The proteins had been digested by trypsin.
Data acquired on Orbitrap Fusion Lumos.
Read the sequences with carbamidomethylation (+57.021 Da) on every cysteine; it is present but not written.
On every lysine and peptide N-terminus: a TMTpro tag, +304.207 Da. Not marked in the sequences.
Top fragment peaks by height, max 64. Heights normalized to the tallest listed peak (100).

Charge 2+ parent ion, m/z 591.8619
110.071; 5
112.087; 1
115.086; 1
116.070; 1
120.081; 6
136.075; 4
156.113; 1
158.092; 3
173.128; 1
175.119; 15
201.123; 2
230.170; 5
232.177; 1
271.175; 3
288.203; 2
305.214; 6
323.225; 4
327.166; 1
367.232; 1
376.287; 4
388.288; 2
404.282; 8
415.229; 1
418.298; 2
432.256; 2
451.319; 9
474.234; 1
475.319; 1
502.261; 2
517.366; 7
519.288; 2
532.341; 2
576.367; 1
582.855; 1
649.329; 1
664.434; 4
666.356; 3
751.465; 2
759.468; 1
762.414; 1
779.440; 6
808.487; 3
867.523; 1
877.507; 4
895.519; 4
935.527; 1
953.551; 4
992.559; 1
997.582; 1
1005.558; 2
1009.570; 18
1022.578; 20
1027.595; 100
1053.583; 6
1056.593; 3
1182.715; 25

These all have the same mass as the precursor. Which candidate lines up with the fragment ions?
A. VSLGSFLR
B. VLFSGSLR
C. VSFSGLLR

Which one? B, VLFSGSLR. b and y ions matched to peaks: 5 for A, 12 for B and 5 for C.

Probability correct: 0.99
Peak annotations: 112.087 [Imm-R-NH3], 120.081 [Imm-F], 158.092 [y1-NH3], 175.119 [y1], 271.175 [y2-NH3], 288.203 [y2], 305.214 [intact tag], 376.287 [a1], 404.282 [b1], 415.229 [y4-NH3], 432.256 [y4], 502.261 [y5-NH3], 517.366 [b2], 519.288 [y5], 582.855 [prec-H2O++], 649.329 [y6-NH3], 664.434 [b3], 666.356 [y6], 751.465 [b4], 762.414 [y7-NH3], 779.440 [y7], 808.487 [b5], 867.523 [a6], 877.507 [b6-H2O], 895.519 [b6], 1182.715 [prec]